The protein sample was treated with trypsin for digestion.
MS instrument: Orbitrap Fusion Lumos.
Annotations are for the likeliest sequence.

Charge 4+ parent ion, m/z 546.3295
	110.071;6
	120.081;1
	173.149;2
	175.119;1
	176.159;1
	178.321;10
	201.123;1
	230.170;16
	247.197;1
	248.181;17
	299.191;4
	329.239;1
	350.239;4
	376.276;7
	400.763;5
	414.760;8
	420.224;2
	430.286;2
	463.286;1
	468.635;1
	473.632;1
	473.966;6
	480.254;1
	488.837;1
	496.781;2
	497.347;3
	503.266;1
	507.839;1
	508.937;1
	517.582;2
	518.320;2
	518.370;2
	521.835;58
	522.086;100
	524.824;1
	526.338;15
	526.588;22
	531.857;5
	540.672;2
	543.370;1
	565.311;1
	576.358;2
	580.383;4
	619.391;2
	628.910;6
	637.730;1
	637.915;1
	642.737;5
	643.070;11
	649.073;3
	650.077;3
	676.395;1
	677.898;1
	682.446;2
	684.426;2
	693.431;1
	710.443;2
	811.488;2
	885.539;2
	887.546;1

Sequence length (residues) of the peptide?
12 residues long.

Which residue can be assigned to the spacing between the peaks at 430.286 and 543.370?
The peaks are 113.084 apart, matching leucine or isoleucine (L/I) with residue mass 113.084.

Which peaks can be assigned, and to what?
{"120.081": "F immonium", "230.170": "cleaved tag", "329.239": "b1", "350.239": "b4^2", "376.276": "y1", "414.760": "b5^2", "430.286": "b2", "463.286": "b6^2", "480.254": "internal-REPP", "488.837": "y4-NH3^2", "497.347": "y4^2", "521.835": "precursor-H3PO4^4", "522.086": "precursor-H3PO4^4 iso1", "531.857": "y5-H3PO4^2", "543.370": "b3", "580.383": "y6-H3PO4^2", "628.910": "y7-H3PO4^2", "676.395": "b10-H3PO4^2", "677.898": "y7^2", "682.446": "b4-NH3", "693.431": "y8-H3PO4^2", "811.488": "b5-NH3"}

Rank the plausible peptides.
(+229.16)-VTLREPPS(+79.97)FIK(+229.16)K(+229.16)
Chance of being right: 99%